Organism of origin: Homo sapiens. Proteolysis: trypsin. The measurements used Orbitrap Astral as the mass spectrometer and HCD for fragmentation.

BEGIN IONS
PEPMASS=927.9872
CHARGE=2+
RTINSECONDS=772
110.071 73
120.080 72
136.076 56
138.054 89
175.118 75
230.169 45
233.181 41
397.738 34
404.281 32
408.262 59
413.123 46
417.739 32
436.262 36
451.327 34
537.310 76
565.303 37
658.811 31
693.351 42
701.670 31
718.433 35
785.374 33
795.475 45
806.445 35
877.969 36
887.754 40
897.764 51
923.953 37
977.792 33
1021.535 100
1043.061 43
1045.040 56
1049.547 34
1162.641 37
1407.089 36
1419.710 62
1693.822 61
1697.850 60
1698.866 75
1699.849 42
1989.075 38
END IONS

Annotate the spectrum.
175.118 (y1 +R), 1049.547 (y9), 1162.641 (y10 +I), 1419.710 (y12 +EQ), 436.262 (b1 +[+304.2071]-M), 565.303 (b2 +E), 693.351 (b3 +Q), 806.445 (b4 +I), 1021.535 (b6 +SQ), 408.262 (a1), 537.310 (a2), 120.080 (immonium F)

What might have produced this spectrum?
[+304.2071]-MEQISQFLQAAER
Chance of being right: 0.99

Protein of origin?
Transgelin-2 (TAGLN2, P37802), residues 90 to 102.

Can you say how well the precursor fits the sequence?
The deviation from the calculated m/z of 927.9888 is -1.7 ppm.

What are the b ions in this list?
b1, b2, b3, b4 and b6.

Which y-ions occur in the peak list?
y1, y9, y10 and y12.